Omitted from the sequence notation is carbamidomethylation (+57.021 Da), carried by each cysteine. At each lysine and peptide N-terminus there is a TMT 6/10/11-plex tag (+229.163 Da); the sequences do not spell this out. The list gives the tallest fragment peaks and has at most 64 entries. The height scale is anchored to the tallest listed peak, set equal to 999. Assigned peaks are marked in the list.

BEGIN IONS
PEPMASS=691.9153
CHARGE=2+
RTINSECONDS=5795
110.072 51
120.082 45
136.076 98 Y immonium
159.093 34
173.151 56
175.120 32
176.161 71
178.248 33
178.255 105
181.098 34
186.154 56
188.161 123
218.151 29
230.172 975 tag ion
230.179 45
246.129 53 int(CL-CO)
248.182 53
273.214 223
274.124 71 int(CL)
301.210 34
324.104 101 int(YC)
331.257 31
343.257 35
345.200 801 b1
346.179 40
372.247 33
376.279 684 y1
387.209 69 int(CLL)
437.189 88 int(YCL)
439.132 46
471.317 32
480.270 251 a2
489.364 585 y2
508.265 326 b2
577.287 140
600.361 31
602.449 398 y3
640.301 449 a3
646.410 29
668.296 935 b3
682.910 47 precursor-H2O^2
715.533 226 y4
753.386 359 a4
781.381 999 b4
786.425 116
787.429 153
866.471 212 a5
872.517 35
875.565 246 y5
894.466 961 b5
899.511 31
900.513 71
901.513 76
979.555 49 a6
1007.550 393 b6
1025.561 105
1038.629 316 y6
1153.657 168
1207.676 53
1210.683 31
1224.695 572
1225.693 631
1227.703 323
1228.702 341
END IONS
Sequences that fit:
- DYCLLLK - 99%
PTMs: only the fixed ones | Intensity explained: 70% | Bonds covered: 6 of 6 | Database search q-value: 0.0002 | From protein: Hydrogenase (NiFe) small subunit HydA (Dhaf_2743, B8FWF7) | Residues: 255-261 | Organism: Desulfitobacterium hafniense

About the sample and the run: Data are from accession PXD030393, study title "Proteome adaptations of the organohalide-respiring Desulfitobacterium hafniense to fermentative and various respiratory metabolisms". Origin (species): Desulfitobacterium hafniense DCB-2. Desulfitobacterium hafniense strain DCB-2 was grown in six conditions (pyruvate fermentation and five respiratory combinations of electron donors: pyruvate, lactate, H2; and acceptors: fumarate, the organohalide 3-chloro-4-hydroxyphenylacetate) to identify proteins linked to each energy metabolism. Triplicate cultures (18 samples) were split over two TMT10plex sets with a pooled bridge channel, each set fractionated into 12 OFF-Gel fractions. Conditions of this sample: strain: DCB-2; material: cells; extract: OFF-Gel peptide fraction; fraction: 01. For digestion, trypsin was used. Recorded with HCD fragmentation (instrument: Orbitrap Fusion Lumos).